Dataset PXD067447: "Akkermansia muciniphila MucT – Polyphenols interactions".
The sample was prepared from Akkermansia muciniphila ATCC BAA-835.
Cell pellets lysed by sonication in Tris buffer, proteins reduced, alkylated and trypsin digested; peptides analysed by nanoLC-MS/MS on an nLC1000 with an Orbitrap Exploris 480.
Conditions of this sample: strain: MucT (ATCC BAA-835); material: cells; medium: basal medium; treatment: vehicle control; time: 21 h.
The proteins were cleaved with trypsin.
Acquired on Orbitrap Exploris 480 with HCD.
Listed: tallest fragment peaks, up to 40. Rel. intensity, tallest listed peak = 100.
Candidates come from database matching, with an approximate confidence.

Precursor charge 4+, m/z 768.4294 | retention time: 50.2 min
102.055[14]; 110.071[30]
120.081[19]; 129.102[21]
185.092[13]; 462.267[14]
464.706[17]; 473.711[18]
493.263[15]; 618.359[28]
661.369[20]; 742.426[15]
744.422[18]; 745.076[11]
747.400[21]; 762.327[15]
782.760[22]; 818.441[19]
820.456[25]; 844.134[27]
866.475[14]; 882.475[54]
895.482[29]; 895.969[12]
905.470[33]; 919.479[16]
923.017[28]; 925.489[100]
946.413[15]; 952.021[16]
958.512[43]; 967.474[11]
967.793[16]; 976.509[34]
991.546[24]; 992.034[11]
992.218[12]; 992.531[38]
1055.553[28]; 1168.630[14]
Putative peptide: FDLRPIPSEIIAEHLLHIASAEGVSLSR
Chance of being right: 90%
Mods: none; Monoisotopic mass: 3069.6611 Da; Precursor error: +8.9 ppm; Matched intensity: 44%; Backbone bonds with an ion: 13 of 27; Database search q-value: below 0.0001; From protein: DNA polymerase III subunit gamma/tau (dnaX, B2URG8); Position in protein: 173-200; Taxon: Akkermansia muciniphila; Observed mass: 3069.688 Da; Residues whose order the peaks leave open: F1-I6, P7-E9, A12-L15, G23-V24, S25-R28
Marked peaks: 976.509 is y10, 905.470 is y9, 110.071 is imm(H), 895.482 is y17²⁺, 618.359 is y6, 923.017 is b16²⁺, 1055.553 is b9, 991.546 is b17²⁺, 747.400 is y7, 661.369 is b17³⁺, 818.441 is y8, 120.081 is imm(F), 952.021 is y18²⁺, 742.426 is b6, 462.267 is y4, 1168.630 is b10, 102.055 is imm(E), 866.475 is b15²⁺, 185.092 is PS internal